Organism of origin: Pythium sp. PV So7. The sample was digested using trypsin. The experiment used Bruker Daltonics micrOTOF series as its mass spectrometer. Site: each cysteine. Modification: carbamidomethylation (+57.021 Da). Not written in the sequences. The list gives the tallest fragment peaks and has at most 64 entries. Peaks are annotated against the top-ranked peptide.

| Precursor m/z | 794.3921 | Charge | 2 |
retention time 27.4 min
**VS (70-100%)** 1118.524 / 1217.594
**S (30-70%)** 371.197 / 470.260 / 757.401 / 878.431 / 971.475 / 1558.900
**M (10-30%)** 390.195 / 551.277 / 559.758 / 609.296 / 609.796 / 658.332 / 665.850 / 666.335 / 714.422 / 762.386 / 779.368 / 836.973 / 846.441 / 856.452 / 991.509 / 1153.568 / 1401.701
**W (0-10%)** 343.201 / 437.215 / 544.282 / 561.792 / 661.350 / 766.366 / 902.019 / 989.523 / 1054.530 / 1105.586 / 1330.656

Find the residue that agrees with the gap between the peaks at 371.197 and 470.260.
With a residue mass of 99.068, valine (V) matches the gap of 99.063.

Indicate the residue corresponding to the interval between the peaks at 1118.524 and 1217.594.
The spacing of 99.070 matches valine (V), whose residue mass is 99.068.

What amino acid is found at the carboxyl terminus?
K, lysine.

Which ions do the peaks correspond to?
b(4) (371.197); b(5) (470.260); y(4) (544.282); y(9)++ (559.758); y(10)++ (609.296); y(10)++ iso1 (609.796); y(5) (658.332); y(11)++ (665.850); y(6) (757.401); y(7) (856.452); y(8) (971.475); y(9) (1118.524); y(10) (1217.594); y(11) (1330.656); y(12) (1401.701)

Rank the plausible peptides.
1. DAALVM[Oxidation]DVVNSFYK, confident, 99%